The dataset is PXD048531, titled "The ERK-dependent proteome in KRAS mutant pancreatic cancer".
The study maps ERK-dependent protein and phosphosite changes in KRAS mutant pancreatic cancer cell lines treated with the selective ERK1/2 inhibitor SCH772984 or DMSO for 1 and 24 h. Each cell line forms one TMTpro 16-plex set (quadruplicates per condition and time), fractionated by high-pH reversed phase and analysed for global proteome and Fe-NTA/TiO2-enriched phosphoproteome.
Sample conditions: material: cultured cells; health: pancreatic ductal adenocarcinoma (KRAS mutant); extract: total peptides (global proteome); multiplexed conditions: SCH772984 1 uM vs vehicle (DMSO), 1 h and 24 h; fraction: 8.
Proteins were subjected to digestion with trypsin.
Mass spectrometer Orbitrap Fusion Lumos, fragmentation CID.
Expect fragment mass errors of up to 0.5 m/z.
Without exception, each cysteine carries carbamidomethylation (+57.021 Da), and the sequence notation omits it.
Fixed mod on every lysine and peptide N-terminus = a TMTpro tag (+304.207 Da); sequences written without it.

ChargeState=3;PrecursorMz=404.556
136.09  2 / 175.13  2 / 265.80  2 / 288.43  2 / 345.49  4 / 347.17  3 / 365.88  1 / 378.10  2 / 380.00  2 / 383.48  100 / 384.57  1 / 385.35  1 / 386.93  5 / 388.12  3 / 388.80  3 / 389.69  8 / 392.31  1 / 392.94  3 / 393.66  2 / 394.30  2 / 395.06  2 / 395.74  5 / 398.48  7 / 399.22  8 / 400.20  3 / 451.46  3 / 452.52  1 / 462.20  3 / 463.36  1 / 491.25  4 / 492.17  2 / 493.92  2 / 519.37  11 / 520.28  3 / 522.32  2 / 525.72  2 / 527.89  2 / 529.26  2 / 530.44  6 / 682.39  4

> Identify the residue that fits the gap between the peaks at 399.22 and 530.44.
The gap is 131.22, which matches methionine (M), residue mass 131.04.

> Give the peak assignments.
265.80 y4²⁺, 347.17 y5²⁺, 399.22 y3, 400.20 y3 13C, 519.37 b2 or b6²⁺, 530.44 y4, 682.39 b3

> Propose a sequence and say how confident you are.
{"TLYMSHR": 0.95}